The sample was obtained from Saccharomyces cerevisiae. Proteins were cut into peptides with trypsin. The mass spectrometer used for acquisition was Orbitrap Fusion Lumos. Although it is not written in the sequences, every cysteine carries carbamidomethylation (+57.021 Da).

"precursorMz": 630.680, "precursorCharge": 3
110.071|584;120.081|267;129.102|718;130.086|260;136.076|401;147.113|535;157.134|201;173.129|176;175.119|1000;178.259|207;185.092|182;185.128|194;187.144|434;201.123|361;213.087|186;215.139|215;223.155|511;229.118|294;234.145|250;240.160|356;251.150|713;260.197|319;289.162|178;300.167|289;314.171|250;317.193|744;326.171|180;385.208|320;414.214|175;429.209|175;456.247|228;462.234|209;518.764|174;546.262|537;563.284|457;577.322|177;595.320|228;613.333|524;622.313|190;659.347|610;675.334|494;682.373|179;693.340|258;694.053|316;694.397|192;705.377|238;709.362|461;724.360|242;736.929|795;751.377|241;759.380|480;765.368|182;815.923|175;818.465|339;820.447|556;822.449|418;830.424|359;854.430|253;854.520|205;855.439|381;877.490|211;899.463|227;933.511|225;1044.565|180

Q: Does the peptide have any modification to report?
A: Nope.

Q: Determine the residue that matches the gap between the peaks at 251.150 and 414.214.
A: Delta = 163.064; match: tyrosine (Y) (residue mass 163.063).

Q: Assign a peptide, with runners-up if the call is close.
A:
1. HLYLGSLDHAQNPALLK: 0.99

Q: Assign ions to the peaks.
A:
m/z 129.102: y_1-18
m/z 251.150: b_2
m/z 110.071: immonium H
m/z 820.447: y_15(2+)
m/z 147.113: y_1
m/z 223.155: a_2
m/z 675.334: b_12(2+)
m/z 759.380: b_14(2+)
m/z 187.144: y_3(2+)
m/z 136.076: immonium Y
m/z 260.197: y_2
m/z 130.086: y_1-17
m/z 899.463: b_8
m/z 682.373: y_13(2+)
m/z 815.923: b_15(2+)
m/z 414.214: b_3
m/z 518.764: b_9(2+)